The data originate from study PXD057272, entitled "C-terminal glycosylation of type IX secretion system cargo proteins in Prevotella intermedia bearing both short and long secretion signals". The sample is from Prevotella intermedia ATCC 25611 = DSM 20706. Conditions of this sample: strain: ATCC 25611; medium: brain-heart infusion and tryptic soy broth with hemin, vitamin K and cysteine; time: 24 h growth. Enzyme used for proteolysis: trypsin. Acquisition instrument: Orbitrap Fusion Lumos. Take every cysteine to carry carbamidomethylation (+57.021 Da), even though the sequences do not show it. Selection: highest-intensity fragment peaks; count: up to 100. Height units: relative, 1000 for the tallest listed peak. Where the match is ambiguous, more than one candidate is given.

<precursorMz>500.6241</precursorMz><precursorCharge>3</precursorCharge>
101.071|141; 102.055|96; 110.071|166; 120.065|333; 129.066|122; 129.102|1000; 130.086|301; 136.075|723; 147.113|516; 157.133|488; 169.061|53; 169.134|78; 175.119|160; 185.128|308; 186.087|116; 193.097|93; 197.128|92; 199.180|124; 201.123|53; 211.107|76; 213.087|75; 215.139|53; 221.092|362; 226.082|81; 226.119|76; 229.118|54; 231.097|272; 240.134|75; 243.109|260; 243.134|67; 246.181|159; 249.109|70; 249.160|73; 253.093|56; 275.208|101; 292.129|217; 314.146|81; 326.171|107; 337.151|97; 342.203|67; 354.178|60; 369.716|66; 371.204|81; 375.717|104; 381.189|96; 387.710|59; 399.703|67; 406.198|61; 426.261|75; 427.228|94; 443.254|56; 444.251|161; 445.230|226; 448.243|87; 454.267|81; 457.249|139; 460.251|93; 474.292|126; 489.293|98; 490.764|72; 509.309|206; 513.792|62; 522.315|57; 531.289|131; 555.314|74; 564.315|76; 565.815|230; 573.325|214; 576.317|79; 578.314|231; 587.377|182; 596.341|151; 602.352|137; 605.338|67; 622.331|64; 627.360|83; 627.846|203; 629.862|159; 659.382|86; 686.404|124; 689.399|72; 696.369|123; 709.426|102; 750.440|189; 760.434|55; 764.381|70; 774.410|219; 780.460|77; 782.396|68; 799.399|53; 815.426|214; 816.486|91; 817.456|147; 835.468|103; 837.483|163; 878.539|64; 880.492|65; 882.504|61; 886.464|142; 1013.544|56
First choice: GAIKHDKYIEVVK
Estimated confidence: 99%
Modified residues: none; Calculated mass: 1498.8508 Da; Share of listed intensity explained: 37%; Bond coverage: 10 of 12; Species: Prevotella intermedia; Residues whose order the peaks leave open: G1-A2, H5-D6
Peaks accounted for:
147.113 → y1
246.181 → y2
474.292 → y4
587.377 → y5
878.539 → y7
565.815 → y9 2+
629.862 → y10 2+
686.404 → y11 2+
129.066 → b2
622.331 → b6
375.717 → b7 2+
457.249 → b8 2+
513.792 → b9 2+
578.314 → b10 2+
627.846 → b11 2+
129.102 → y1-H2O
130.086 → y1-NH3
489.293 → b5-H2O
448.243 → b8-H2O 2+
101.071 → a2
381.189 → KHD internal
406.198 → YIE internal
102.055 → imm(E)
110.071 → imm(H)
136.075 → imm(Y)
Likely also present: ILDKAGIDR, charge 2, m/z 500.79; its peaks: y1 175.119, b3 342.203, y4 460.251, y5 531.289, y6 659.382, y7 774.410